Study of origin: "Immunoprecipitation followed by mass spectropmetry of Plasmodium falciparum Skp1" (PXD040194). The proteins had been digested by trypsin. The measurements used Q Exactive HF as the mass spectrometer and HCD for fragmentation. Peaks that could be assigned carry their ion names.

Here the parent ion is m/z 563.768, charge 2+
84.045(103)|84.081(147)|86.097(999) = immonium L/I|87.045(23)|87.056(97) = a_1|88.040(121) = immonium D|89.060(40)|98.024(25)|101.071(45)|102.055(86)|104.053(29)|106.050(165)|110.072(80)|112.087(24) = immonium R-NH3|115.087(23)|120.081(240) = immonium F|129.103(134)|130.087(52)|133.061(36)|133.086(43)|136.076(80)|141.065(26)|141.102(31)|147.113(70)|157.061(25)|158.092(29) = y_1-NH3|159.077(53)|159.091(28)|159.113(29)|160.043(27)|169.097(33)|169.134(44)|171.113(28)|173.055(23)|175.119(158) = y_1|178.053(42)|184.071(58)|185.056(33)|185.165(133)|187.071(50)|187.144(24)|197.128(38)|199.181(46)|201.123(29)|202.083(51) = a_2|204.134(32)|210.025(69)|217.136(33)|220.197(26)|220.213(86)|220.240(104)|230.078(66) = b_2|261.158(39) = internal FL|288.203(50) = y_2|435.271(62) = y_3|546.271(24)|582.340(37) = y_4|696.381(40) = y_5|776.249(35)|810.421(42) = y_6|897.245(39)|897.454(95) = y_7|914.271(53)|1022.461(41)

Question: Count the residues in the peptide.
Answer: Length: 9 residues.

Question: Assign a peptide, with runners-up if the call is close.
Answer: NDSNNFFLR, probability 0.99

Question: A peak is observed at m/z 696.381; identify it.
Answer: The annotation at m/z 696.381 is y_5, which stands for the last 5 residues (NFFLR), charge 1+.

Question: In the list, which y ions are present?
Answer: y1, y2, y3, y4, y5, y6 and y7.

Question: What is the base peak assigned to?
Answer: The identity of the m/z 86.097 peak is immonium L/I: the immonium ion of leucine or isoleucine.